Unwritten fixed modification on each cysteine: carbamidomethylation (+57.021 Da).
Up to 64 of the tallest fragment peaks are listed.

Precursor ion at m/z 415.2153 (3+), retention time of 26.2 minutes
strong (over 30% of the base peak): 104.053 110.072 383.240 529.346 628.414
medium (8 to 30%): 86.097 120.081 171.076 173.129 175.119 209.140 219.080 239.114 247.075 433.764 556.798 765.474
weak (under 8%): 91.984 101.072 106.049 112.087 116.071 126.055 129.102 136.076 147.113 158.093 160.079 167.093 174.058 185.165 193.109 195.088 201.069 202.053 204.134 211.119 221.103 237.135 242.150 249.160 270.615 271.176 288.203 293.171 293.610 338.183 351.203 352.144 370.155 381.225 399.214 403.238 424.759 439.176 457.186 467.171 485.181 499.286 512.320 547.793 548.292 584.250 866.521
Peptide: MDMTHVLQLR
P(correct): 99%
Elemental formula: C52H90N16O15S2; Monoisotopic mass: 1242.6213 Da; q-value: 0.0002; Organism: Vibrio anguillarum; Order not fixed by the main ion series: L7-Q8
Fragment assignments:
175.119	y1 +R
288.203	y2 +L
529.346	y4 +LQ
628.414	y5 +V
765.474	y6 +H
383.240	y6++
866.521	y7 +T
433.764	y7++
499.286	y8++ +M
556.798	y9++ +D
247.075	b2 +MD
158.093	y1-NH3
271.176	y2-NH3
512.320	y4-NH3
424.759	y7-H2O++
547.793	y9-H2O++
219.080	a2
209.140	int HV-CO
211.119	int TH-CO
221.103	int TH-H2O
237.135	int HV
239.114	int TH
242.150	int LQ
338.183	int THV
352.144	int MTH-H2O
370.155	int MTH
485.181	int DMTH
86.097	L/I immonium
101.072	Q immonium
104.053	M immonium
110.072	H immonium
112.087	R-NH3 immonium
548.292	y9-H2O++ 13C

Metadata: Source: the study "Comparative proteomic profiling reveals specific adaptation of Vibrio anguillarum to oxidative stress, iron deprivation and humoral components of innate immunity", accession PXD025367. Sample from Vibrio anguillarum. Proteolytic enzyme: trypsin. Instrument and fragmentation method: Q Exactive, HCD.